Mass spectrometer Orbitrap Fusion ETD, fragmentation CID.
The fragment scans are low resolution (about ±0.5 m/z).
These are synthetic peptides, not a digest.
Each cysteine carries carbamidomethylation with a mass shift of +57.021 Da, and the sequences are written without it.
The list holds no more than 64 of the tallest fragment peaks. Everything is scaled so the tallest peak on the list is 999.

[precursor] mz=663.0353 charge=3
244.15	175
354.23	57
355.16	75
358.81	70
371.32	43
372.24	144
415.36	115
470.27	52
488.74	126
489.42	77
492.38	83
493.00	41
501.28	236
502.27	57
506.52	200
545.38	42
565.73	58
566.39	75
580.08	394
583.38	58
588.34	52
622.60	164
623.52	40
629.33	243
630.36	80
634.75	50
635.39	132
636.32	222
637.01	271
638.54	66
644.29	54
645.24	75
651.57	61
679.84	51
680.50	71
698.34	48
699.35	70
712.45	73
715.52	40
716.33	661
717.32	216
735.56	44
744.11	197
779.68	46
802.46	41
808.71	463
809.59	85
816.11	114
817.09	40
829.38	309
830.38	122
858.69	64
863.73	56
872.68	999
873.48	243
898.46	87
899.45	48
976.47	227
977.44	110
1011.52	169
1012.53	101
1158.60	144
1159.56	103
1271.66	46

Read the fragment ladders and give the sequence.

Precursor neutral mass is 1986.084 Da (m/z 663.0353, charge state 3+).

Reading the y ions from the C-terminus, with water plus a proton (19.018) as the start:
y2 244.15: +225.13 = a gap, perhaps K/Q + P
y3 372.24: +128.09 = K/Q
y4 501.28: +129.04 = E
y5 629.33: +128.05 = K/Q
y6 716.33: +87.00 = S
y7 829.38: +113.05 = L/I
y8 976.47: +147.09 = F
Between the last y ion and the whole peptide (MH+): 1010.62 = a gap of unknown composition

The b-ion series, read from the N-terminus, with a start of 1.007 (one proton):
b ion 371.32: +370.31 = a gap of unknown composition
b ion 470.27: +98.95 = V
b ion 583.38: +113.11 = L/I
b ion 712.45: +129.07 = E
b ion 898.46: +186.01 = W
b ion 1011.52: +113.06 = L/I
b ion 1158.60: +147.08 = F
b ion 1271.66: +113.06 = L/I

The steps fix [370.31]VLEWLFLS(K/Q)E(K/Q)[225.13], where a mass stands for residues that they leave open. Mass does not tell L from I, so L stands for either.

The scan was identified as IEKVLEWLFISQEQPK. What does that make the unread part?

Gap 370.31 -> IEK (370.222)
Gap 225.13 -> PK (225.148)
Total: 1986.083 Da calculated, 1986.084 Da from the precursor.

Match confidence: 0.99
Peak labels: 872.68 -> b14^2+, 716.33 -> y6, 808.71 -> b13^2+ or y13^2+, 580.08 -> b9^2+, 829.38 -> y7, 629.33 -> y5, 501.28 -> y4, 976.47 -> y8, 636.32 -> b10^2+, 717.32 -> y6 isotope, 506.52 -> b8^2+, 744.11 -> b12^2+, 244.15 -> y2, 1011.52 -> b8, 1158.60 -> b9, 372.24 -> y3, 488.74 -> y8^2+, 830.38 -> y7 isotope, 415.36 -> y7^2+, 977.44 -> y8 isotope, 1159.56 -> b9 isotope, 1012.53 -> b8 isotope, 898.46 -> b7, 630.36 -> y5 isotope, 355.16 -> y3-17, 566.39 -> b5-17, 712.45 -> b6, 358.81 -> y6^2+, 699.35 -> y6-17, 638.54 -> y10^2+, 583.38 -> b5, 502.27 -> y4 isotope, 470.27 -> b4, 679.84 -> b11^2+, 698.34 -> y6-18, 899.45 -> b7 isotope, 1271.66 -> b10, 371.32 -> b3, 545.38 -> y9^2+